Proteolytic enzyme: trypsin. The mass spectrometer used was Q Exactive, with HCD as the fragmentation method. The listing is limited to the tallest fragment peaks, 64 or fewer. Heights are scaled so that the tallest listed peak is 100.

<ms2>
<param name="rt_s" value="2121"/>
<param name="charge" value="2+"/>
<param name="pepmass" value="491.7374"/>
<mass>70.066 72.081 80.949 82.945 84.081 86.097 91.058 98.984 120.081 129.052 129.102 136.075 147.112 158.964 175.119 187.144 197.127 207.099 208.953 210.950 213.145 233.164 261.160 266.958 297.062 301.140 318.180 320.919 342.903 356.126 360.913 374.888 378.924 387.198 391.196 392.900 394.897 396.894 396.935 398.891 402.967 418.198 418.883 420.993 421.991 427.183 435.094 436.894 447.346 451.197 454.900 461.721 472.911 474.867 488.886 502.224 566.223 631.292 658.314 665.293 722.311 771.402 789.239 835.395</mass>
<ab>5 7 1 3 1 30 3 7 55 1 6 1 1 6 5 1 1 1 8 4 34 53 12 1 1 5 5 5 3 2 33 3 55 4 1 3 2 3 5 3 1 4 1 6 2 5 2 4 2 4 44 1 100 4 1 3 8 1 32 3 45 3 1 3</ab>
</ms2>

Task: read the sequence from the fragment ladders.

The precursor ion at m/z 491.7374 carries charge 2+, so its neutral mass is 981.460 Da.

y ladder, starting at 19.018 for water plus a proton, read from the C-terminus:
y1 175.119: +156.101 = R
y3 451.197: +276.078 = a gap consistent with E + M(+15.99)
y4 566.223: +115.026 = D
y5 665.293: +99.070 = V
y6 722.311: +57.018 = G
y7 835.395: +113.084 = L/I
Last y ion to MH+: 147.07 = F

b series (read from the N-terminus; start 1.007, a proton):
b2 261.160: +260.153 = a gap consistent with F + L/I
b3 318.180: +57.020 = G

Partial sequence: FLGVD[276.078]R. Read L as L or I.

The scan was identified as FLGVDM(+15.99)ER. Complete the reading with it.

276.078: M(+15.99)E, 276.078 by calculation
Whole peptide: calculated 981.459 Da, measured 981.460.

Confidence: 0.99
What each peak is: 175.119 [y1] | 451.197 [y3] | 566.223 [y4] | 665.293 [y5] | 722.311 [y6] | 835.395 [y7] | 418.198 [y7++] | 261.160 [b2] | 318.180 [b3] | 387.198 [y3-CH4SO] | 502.224 [y4-CH4SO] | 658.314 [y6-CH4SO] | 771.402 [y7-CH4SO] | 233.164 [a2] | 72.081 [imm V] | 86.097 [imm L/I] | 120.081 [imm F]